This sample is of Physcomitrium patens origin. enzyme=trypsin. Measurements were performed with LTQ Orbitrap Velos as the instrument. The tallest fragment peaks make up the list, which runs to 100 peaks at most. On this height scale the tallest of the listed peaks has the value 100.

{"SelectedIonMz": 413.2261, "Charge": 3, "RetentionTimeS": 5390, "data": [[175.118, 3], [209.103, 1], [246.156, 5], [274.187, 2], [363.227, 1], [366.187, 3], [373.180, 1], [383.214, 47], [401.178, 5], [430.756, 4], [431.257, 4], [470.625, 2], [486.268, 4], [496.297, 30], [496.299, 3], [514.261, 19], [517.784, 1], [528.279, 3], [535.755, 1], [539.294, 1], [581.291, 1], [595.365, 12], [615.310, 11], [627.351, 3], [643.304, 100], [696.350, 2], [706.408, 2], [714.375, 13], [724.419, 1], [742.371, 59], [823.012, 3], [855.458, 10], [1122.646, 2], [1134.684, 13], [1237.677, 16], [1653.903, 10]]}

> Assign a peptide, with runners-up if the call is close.
N[Deamidated]RELEVIHAR
Chance of being right: 0.98

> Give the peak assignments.
175.118 y(1)+ | 209.103 int. HA | 246.156 y(2)+ | 366.187 y(3)-NH3+ | 373.180 a(3)+ | 383.214 y(3)+ | 401.178 b(3)+ | 486.268 a(4)+ | 496.299 y(4)+ | 514.261 b(4)+ | 528.279 int. RELE | 595.365 y(5)+ | 615.310 a(5)+ | 643.304 b(5)+ | 714.375 a(6)+ | 742.371 b(6)+ | 855.458 b(7)+ | 1122.646 y(9)+

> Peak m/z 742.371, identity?
m/z 742.371 is due to b(6)+, that is, the first 6 residues (NRELEV), charge 1+.

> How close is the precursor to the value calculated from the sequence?
The error is -0.8 ppm, given a calculated m/z of 413.2264.